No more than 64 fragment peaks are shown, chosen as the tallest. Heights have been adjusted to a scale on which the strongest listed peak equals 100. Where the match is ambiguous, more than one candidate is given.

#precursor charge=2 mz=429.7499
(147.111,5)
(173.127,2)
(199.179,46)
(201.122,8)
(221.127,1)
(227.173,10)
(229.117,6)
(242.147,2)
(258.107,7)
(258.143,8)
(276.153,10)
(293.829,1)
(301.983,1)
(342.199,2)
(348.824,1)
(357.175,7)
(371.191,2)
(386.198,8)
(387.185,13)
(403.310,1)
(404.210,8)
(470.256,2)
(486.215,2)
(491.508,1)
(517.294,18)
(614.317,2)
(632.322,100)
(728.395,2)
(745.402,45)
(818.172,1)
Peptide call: IIDIQEK (0.55) or LLDIQEK (0.30) or LIDIQEK (0.10)
Fragment annotation, taking the likeliest candidate:
* 147.11 = y1
* 199.18 = a2
* 201.12 = int(ID-CO)
* 227.17 = b2
* 229.12 = int(ID)
* 242.15 = int(IQ)
* 258.11 = int(QE)
* 258.14 = y2-H2O
* 276.15 = y2
* 342.20 = b3
* 357.18 = int(DIQ)
* 371.19 = int(IQE)
* 386.20 = y3-H2O
* 387.19 = y3-NH3
* 404.21 = y3
* 470.26 = int(IDIQ)
* 486.22 = int(DIQE)
* 517.29 = y4
* 632.32 = y5
* 745.40 = y6

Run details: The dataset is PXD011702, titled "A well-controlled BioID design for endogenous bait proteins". Sample origin: Homo sapiens. Sample conditions: strain: HCT116; material: cells; treatment: doxorubicin and biotin; dose: doxorubicin 1 µM; biotin 50 µM; time: 24 h; medium: McCoy's 5A with dialyzed FBS; extract: streptavidin enrichment of biotinylated proteins. Peptides were produced with trypsin as the protease. Instrument | Q Exactive. Charge deconvolution was applied to those fragments whose charge was readable.